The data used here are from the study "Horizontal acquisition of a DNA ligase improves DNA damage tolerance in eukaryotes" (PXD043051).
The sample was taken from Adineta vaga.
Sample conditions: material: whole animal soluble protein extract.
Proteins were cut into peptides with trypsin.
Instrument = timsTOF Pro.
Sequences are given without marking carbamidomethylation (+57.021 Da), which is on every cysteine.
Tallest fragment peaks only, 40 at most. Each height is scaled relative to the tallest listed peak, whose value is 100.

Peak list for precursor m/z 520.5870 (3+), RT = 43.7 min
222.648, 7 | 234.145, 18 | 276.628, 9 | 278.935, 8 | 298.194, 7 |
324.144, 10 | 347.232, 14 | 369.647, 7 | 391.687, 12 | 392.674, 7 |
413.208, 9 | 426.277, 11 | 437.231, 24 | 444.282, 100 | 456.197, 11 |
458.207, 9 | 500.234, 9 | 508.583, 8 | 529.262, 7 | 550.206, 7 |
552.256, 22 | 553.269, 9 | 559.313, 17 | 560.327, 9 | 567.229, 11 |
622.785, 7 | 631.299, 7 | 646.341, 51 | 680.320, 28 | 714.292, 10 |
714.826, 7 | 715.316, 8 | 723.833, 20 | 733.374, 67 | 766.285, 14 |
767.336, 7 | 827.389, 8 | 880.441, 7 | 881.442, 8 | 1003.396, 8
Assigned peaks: nothing assigned
Call: no confident match